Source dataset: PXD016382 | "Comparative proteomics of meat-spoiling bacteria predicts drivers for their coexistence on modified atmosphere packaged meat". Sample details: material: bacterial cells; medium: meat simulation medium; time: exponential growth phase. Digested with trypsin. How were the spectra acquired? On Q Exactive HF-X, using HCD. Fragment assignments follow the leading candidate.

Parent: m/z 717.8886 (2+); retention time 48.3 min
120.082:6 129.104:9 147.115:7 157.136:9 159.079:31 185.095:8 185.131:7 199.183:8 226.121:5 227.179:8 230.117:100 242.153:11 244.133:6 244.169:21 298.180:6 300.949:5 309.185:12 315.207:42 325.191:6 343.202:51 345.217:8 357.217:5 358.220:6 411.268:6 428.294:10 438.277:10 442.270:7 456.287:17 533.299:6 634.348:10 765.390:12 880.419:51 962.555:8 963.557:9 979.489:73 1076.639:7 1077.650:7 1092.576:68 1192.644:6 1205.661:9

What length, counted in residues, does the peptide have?
14 amino acid residues.

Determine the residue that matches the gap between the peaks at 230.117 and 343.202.
The spacing of 113.085 matches leucine or isoleucine (L/I), whose residue mass is 113.084.

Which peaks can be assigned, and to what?
* 147.115 = y1 +K
* 244.169 = y2 +P
* 345.217 = y3 +T
* 533.299 = y5 +TS
* 634.348 = y6 +T
* 765.390 = y7 +M
* 880.419 = y8 +D
* 979.489 = y9 +V
* 1092.576 = y10 +L
* 1205.661 = y11 +I
* 159.079 = b2 +TG
* 230.117 = b3 +A
* 343.202 = b4 +I
* 456.287 = b5 +L
* 129.104 = y1-H2O
* 325.191 = b4-H2O
* 438.277 = b5-H2O
* 315.207 = a4
* 428.294 = a5
* 157.136 = internal-AI-CO
* 185.131 = internal-AI
* 199.183 = internal-IL-CO
* 227.179 = internal-IL
* 242.153 = internal-GAI

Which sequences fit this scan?
TGAILVDMTTSTPK [confident, 99%]